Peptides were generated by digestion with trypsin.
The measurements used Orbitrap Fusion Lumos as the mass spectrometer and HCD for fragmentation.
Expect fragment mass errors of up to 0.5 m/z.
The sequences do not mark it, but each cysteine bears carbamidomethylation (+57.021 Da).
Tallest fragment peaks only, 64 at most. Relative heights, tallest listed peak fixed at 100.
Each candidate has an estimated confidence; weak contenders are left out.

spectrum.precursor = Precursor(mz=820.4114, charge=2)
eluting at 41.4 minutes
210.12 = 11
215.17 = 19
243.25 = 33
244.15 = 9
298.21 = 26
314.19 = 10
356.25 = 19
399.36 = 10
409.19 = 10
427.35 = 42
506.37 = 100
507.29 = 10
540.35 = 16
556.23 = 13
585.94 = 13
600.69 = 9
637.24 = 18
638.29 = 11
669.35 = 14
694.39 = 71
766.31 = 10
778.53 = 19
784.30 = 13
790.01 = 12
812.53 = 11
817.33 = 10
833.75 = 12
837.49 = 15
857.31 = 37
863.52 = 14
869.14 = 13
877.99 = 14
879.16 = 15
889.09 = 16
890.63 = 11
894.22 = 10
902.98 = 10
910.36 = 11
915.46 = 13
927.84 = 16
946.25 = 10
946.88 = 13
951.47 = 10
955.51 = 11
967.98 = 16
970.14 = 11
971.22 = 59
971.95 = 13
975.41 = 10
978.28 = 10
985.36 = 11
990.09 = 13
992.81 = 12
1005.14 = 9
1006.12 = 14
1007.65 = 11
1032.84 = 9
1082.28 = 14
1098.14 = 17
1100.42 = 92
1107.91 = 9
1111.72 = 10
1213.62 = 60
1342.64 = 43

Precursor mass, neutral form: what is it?
1638.808 Da = 2 × (m/z − 1.00728).

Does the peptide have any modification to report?
No, none.

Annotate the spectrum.
298.21 b3, 399.36 a4, 409.19 y3 or b4-H2O, 427.35 b4, 506.37 y4, 507.29 y4 isotope, 540.35 b5, 637.24 y5, 669.35 b6, 694.39 y6, 766.31 b7-NH3, 857.31 y7, 971.22 y8, 985.36 b9-H2O, 1100.42 y9, 1213.62 y10, 1342.64 y11

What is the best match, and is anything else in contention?
AIIELENYGMPFSR
Confidence in the match: 0.99